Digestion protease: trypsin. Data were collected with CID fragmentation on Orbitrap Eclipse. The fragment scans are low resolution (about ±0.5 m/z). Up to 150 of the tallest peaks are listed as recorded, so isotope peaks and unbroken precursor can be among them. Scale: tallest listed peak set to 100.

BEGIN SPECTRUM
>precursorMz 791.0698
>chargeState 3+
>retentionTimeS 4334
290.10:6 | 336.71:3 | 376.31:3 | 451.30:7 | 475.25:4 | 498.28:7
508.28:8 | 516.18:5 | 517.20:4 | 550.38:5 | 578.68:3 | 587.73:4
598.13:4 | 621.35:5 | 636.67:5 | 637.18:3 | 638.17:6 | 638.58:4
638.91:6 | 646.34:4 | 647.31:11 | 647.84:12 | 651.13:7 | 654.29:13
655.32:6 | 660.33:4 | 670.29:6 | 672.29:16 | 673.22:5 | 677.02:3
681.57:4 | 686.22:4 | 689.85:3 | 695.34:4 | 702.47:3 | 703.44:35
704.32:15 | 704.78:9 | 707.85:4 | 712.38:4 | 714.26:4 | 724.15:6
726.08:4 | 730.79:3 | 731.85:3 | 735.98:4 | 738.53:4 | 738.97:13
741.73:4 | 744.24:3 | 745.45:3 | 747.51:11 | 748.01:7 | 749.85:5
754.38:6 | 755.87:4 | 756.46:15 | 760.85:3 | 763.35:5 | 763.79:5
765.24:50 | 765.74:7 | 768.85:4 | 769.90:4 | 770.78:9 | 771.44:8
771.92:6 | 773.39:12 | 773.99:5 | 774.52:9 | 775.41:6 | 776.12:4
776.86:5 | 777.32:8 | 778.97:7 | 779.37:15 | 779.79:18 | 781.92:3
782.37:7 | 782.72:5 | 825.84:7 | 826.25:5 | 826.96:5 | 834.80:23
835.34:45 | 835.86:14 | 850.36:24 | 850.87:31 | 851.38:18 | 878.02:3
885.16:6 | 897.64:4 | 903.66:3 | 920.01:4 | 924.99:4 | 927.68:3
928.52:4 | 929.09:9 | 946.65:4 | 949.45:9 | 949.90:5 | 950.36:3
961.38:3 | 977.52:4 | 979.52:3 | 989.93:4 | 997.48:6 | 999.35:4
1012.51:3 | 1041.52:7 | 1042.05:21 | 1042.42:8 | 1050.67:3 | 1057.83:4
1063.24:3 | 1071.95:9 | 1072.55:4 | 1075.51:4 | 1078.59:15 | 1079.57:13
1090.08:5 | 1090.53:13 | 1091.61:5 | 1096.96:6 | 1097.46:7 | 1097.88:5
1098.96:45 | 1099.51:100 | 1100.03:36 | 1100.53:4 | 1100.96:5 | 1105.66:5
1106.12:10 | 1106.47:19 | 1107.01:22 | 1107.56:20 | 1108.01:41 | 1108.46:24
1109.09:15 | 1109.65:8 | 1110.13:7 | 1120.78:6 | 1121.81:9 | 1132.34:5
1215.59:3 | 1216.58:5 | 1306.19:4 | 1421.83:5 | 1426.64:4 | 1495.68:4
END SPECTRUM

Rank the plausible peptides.
(tmtpro)-AVLDFVEHGPGASDRPEDR
Reliability: very high, 99%

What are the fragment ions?
| m/z | ion |
|---|---|
| 1099.51 | y10 |
| 835.34 | y15²⁺ |
| 1098.96 | b18²⁺ |
| 703.44 | b4 |
| 850.87 | b14²⁺ |
| 672.29 | y5 |
| 704.32 | b4 isotope |
| 1078.59 | b7 |
| 1090.53 | b18-NH3²⁺ or b18-H2O²⁺ |
| 1079.57 | b7 isotope |
| 654.29 | y5-H2O |
| 647.31 | y12²⁺ |
| 704.78 | b11-H2O²⁺ |
| 290.10 | y2 |
| 673.22 | y5 isotope |
| 516.18 | y4 |
| 1215.59 | b8 |
| 376.31 | b1 |